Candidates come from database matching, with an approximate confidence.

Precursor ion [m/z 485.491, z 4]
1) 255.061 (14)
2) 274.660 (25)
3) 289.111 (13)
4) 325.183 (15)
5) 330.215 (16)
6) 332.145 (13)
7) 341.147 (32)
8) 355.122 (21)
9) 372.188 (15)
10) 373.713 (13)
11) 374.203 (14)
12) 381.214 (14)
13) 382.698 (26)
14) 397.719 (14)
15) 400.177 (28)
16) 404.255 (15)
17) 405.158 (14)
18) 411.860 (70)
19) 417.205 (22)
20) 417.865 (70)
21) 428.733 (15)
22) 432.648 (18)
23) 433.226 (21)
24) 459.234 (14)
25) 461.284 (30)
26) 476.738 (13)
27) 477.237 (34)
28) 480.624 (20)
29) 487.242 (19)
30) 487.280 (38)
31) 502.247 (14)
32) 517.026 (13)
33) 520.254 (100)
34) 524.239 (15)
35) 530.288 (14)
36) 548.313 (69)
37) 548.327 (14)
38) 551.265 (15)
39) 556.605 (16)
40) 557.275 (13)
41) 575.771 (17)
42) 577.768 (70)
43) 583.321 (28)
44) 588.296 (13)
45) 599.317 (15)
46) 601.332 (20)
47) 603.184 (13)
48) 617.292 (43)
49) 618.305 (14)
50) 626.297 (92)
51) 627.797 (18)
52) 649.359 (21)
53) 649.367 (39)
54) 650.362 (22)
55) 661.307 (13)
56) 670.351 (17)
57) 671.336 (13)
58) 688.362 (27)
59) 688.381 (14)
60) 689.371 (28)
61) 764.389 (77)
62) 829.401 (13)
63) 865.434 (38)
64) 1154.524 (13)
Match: ASIKSNSPDSSTDTSGKRT, 0.99
Modified residues: none | Formula: C76H131N25O34 | Bond coverage: 13 of 18 | Protein's organism: Mus musculus
Assigned peaks: y(5)++ at 274.660; y(6)++ at 325.183; int(TSGK) at 374.203; y(7)++ at 382.698; y(3)+ at 404.255; int(STDT) at 405.158; y(12)+++ at 417.865; y(8)++ at 433.226; y(4)+ at 461.284; y(9)++ at 476.738; b(5)+ at 487.280; y(10)++ at 520.254; y(5)+ at 548.313; y(16)+++ at 556.605; y(11)++ at 577.768; b(6)-H2O+ at 583.321; b(6)+ at 601.332; y(12)-H2O++ at 617.292; y(12)++ at 626.297; y(6)+ at 649.367; y(13)-NH3++ at 661.307; b(7)-H2O+ at 670.351; b(7)-NH3+ at 671.336; b(7)+ at 688.362; y(7)+ at 764.389; y(8)+ at 865.434; y(11)+ at 1154.524

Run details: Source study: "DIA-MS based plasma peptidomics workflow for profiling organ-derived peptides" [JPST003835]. The specimen is from Mus musculus. Sample details: material: kidney; extract: endogenous peptide extract. Enzyme field: none; sample not digested. For these measurements the instrument was timsTOF HT.